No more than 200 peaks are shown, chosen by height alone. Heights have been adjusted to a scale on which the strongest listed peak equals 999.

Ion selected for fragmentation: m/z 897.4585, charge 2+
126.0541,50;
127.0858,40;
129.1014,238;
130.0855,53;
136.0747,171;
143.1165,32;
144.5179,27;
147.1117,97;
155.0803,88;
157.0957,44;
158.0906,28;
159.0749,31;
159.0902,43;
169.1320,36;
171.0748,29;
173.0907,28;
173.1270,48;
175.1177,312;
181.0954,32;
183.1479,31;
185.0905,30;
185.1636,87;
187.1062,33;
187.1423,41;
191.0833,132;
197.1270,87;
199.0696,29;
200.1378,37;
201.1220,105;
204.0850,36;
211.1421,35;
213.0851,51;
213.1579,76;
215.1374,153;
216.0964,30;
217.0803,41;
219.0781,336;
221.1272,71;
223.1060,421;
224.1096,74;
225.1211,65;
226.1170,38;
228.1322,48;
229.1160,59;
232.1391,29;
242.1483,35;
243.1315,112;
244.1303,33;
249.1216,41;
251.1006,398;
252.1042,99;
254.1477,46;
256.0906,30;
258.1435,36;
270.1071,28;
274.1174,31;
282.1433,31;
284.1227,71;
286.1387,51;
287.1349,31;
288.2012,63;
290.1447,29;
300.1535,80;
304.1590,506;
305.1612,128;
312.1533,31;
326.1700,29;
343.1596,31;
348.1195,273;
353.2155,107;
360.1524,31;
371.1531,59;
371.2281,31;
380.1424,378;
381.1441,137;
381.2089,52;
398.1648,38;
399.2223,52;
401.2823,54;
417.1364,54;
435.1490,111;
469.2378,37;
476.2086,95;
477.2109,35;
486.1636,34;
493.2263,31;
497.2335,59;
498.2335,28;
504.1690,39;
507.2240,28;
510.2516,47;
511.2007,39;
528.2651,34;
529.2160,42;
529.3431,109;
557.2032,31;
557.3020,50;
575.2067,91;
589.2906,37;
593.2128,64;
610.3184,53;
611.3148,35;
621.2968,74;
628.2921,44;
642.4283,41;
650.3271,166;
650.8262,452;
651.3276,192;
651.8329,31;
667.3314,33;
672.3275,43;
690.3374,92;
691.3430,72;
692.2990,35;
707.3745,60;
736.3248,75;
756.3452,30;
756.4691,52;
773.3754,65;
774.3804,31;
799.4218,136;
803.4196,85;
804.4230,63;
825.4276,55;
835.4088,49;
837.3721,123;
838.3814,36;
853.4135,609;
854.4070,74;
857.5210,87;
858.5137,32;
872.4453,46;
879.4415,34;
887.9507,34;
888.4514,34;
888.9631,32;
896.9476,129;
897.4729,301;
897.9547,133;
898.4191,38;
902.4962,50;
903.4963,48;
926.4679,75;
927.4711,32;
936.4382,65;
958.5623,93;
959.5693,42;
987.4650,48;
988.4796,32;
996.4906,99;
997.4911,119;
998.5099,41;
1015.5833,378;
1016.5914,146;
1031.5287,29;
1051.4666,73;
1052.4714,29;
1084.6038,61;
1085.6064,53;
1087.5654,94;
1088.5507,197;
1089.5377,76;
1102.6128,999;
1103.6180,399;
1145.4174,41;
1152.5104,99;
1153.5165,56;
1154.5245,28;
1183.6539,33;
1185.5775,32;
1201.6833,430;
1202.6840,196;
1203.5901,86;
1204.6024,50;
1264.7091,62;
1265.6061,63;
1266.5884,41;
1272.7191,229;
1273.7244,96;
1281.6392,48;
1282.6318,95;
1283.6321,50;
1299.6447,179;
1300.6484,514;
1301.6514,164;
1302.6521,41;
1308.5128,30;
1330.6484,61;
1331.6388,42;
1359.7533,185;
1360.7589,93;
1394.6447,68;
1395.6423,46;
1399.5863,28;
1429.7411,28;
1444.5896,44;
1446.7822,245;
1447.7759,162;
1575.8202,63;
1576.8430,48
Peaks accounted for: 175.12 y1; 288.20 y2; 401.28 y3; 529.34 y5; 642.43 y6; 756.47 y7; 857.52 y8; 958.56 y9; 1015.58 y10; 1102.61 y11; 1201.68 y12; 1272.72 y13; 1359.75 y14; 1446.78 y15; 1575.82 y16; 219.08 b2; 348.12 b3; 435.15 b4; 593.21 b6; 158.09 y1-17; 1084.60 y11-18; 1429.74 y15-17; 155.08 b2-64; 284.12 b3-64; 371.15 b4-64; 417.14 b4-18; 504.17 b5-18; 575.21 b6-18; 628.29 b7-64; 191.08 a2; 242.15 internal LGA; 258.14 internal SAV; 959.57 y9 13C; 1016.59 y10 13C; 1085.61 y11-18 13C; 1103.62 y11 13C; 1202.68 y12 13C; 1273.72 y13 13C; 1360.76 y14 13C; 1447.78 y15 13C
Best candidate: M[Oxidation]AESSAVSGTTNLGALLR
Est. probability: 99%
Matched intensity: 32%
Backbone bonds with an ion: 15 of 17
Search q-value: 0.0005

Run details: Digestion: trypsin. Instrument: Q Exactive Plus, HCD.